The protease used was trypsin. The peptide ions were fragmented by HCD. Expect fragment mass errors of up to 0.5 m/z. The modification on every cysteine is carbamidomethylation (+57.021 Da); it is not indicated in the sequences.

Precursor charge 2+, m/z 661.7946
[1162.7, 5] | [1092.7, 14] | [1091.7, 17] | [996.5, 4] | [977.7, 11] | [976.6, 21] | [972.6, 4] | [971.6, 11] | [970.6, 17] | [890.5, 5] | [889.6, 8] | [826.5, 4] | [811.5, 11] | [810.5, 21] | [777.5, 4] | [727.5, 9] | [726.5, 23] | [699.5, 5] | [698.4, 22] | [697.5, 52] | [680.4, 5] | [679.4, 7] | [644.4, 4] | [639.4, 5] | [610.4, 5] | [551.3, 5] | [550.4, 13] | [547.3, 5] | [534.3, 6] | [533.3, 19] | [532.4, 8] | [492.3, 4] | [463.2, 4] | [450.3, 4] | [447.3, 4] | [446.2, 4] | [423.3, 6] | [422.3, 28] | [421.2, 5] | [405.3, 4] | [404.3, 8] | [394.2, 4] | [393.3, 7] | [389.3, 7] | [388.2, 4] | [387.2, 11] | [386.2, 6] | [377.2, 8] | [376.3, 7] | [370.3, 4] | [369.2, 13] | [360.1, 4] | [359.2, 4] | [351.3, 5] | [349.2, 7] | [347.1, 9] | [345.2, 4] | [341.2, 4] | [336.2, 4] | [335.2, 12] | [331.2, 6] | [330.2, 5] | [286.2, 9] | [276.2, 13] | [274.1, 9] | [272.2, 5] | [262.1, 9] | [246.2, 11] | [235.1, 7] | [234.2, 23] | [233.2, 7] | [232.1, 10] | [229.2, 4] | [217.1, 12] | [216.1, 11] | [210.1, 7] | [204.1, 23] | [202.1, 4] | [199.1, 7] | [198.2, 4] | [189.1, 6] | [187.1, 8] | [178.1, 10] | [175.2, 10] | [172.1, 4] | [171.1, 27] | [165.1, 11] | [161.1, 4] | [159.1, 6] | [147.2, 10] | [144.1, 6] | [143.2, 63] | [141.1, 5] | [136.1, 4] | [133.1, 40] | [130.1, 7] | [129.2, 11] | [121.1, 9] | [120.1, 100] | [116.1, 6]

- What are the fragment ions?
  175.2 (y1) | 246.2 (y2) | 393.3 (y3) | 492.3 (y4) | 639.4 (y5) | 726.5 (y6) | 889.6 (y7) | 976.6 (y8) | 1091.7 (y9) | 1162.7 (y10) | 232.1 (b2) | 347.1 (b3) | 229.2 (y2-NH3) | 376.3 (y3-NH3) | 133.1 (a1) | 204.1 (a2) | 120.1 (imm. F) | 136.1 (imm. Y) | 727.5 (y6 M+1) | 890.5 (y7 M+1) | 977.7 (y8 M+1) | 1092.7 (y9 M+1)

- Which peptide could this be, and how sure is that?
  CADSYSFVFAR
Match confidence: 99%
Other possibilities: none in contention

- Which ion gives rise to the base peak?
  The identity of the m/z 120.1 peak is imm. F: the immonium ion of phenylalanine.

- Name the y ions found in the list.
  y1, y2, y3, y4, y5, y6, y7, y8, y9 and y10.

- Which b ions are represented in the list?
  b2 and b3.